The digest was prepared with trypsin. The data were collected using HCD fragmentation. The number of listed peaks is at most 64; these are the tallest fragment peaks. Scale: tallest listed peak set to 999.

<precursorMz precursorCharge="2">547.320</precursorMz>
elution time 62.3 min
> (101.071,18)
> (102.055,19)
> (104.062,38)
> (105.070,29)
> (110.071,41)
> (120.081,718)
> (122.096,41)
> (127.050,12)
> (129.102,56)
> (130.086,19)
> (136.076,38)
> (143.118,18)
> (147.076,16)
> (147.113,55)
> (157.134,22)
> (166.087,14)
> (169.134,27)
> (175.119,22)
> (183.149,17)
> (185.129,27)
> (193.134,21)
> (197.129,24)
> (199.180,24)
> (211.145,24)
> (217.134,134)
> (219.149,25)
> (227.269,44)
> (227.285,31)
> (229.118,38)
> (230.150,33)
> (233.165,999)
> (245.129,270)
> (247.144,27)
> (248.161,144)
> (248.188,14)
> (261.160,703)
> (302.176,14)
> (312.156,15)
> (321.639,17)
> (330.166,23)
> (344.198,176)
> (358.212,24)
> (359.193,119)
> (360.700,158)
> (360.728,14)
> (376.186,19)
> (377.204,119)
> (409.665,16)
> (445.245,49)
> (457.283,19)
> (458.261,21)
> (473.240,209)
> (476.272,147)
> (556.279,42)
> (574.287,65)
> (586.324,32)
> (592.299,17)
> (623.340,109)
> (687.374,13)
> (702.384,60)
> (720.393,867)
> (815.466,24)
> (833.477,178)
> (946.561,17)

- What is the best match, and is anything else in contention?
  FLIPFVETK
How sure: 99%

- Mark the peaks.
  233.17: a(2), 720.39: y(6), 120.08: imm(F), 261.16: b(2), 245.13: internal PF, 473.24: internal PFVE, 833.48: y(7), 344.20: internal PFV, 360.70: y(6)++, 476.27: y(4), 248.16: y(2), 217.13: internal PF-CO, 377.20: y(3), 359.19: y(3)-H2O, 623.34: y(5), 574.29: internal PFVET, 702.38: y(6)-H2O, 129.10: y(1)-H2O, 147.11: y(1), 229.12: internal VE, 230.15: y(2)-H2O, 247.14: internal FV, 219.15: internal FV-CO, 358.21: internal IPF, 211.15: internal IP, 815.47: y(7)-H2O, 330.17: internal VET, 458.26: y(4)-H2O, 457.28: internal IPFV, 102.06: imm(E), 130.09: y(1)-NH3, 376.19: internal FVE, 183.15: internal IP-CO, 946.56: y(8), 312.16: internal VET-H2O

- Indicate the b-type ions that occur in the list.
  b2.